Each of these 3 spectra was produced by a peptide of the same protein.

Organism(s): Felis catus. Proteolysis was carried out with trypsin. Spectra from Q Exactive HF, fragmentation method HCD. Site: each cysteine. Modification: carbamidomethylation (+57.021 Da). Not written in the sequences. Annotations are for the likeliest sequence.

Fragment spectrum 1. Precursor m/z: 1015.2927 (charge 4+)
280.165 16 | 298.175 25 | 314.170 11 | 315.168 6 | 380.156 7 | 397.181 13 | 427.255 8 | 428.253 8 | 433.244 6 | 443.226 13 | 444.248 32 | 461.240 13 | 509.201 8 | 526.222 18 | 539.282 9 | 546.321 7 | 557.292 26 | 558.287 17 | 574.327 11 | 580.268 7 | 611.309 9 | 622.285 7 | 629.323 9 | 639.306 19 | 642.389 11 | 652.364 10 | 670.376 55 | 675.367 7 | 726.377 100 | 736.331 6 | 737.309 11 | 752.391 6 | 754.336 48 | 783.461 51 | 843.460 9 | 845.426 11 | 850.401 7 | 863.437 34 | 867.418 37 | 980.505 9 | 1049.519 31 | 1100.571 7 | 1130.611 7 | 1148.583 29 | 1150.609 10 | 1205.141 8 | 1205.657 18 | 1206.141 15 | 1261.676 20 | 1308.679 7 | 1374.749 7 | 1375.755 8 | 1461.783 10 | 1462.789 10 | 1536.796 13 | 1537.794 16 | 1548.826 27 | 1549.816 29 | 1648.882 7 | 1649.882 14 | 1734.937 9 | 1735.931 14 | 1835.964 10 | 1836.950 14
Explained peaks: 444.248 is y4 | 558.287 is y5 | 629.323 is y6 | 726.377 is y7 | 863.437 is y8 | 1049.519 is y9 | 1148.583 is y10 | 1261.676 is y11 | 1374.749 is y12 | 1461.783 is y13 | 1548.826 is y14 | 1734.937 is y16 | 1835.964 is y17 | 1205.141 is y22++ | 1375.755 is y25++ | 315.168 is b3 | 557.292 is b5 | 670.376 is b6 | 783.461 is b7 | 1308.679 is b12 | 1536.796 is b14 | 1649.882 is b15 | 1206.141 is b22++ | 1205.657 is b33+++ | 611.309 is y6-H2O | 845.426 is y8-H2O | 539.282 is b5-H2O | 652.364 is b6-H2O | 280.165 is int. PIS-H2O | 298.175 is int. PIS | 314.170 is int. AEL | 397.181 is int. PNGQ | 427.255 is int. AELI | 461.240 is int. PISY | 526.222 is int. PNGQE | 574.327 is int. PISYL | 639.306 is int. PNGQEI | 675.367 is int. PISYLT | 1462.789 is y13 13C | 1537.794 is b14 13C | 1549.816 is y14 13C | 1735.931 is y16 13C
Peptide candidates:
1. DKAELILPNGQEIDIPISYLTSVSSLIVWHPANPAEK - 0.99

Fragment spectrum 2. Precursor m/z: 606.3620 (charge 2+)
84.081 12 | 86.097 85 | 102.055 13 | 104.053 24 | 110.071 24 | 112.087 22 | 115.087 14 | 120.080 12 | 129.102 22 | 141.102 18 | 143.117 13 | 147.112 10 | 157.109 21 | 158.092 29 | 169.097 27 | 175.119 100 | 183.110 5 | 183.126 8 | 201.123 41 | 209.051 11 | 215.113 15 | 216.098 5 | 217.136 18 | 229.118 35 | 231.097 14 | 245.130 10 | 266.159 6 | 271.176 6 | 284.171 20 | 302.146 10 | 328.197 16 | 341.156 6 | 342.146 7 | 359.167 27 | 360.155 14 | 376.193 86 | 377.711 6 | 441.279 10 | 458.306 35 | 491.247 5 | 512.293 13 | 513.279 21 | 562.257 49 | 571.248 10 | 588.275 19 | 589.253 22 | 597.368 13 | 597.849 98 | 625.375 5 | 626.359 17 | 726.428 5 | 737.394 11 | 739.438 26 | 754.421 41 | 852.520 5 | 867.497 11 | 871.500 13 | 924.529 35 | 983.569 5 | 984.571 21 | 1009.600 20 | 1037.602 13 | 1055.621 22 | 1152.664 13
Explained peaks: 175.119 is y1 | 458.306 is y4 | 871.500 is y8 | 984.571 is y9 | 1055.621 is y10 | 512.293 is b5 | 625.375 is b6 | 754.421 is b7 | 377.711 is b7++ | 867.497 is b8 | 924.529 is b9 | 1037.602 is b10 | 157.109 is y1-H2O | 158.092 is y1-NH3 | 271.176 is y2-NH3 | 328.197 is y3-NH3 | 441.279 is y4-NH3 | 737.394 is b7-NH3 | 726.428 is a7 | 597.368 is precursor-H2O++ | 597.849 is precursor-NH3++ | 86.097 is immonium L/I | 102.055 is immonium E | 112.087 is immonium R-NH3
Peptide candidates:
1. RAIGNIELGIR - 0.99
Likely also present: EVMILITGAHK, charge 2, m/z 606.35; its peaks: 147.112 is y1 | 229.118 is b2 | 284.171 is y2 | 360.155 is b3 | 513.279 is y5 | 626.359 is y6 | 983.569 is y9

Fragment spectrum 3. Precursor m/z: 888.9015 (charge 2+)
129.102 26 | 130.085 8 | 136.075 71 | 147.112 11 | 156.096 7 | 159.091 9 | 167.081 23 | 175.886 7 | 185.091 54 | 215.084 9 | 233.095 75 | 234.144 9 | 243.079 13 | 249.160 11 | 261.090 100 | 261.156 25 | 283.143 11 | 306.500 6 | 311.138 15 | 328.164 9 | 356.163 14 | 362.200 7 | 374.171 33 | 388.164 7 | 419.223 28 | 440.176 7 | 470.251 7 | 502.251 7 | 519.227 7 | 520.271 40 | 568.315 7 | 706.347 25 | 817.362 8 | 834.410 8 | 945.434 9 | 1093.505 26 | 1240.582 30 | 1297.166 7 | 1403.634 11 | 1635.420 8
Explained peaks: 147.112 is y1 | 261.156 is y2 | 362.200 is y3 | 419.223 is y4 | 520.271 is y5 | 706.347 is y6 | 834.410 is y7 | 1093.505 is y9 | 1240.582 is y10 | 1403.634 is y11 | 261.090 is b2 | 374.171 is b3 | 129.102 is y1-H2O | 130.085 is y1-NH3 | 945.434 is y8-NH3 | 243.079 is b2-H2O | 356.163 is b3-H2O | 519.227 is b4-H2O | 233.095 is a2 | 283.143 is int. YF-CO | 311.138 is int. YF | 388.164 is int. MQQ | 136.075 is immonium Y | 159.091 is immonium W
Peptide candidates:
1. EMLYFMQQWTGTNK - 0.99

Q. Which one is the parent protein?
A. Microtubule associated protein 1B (MAP1B, A0ABI7Y8G7).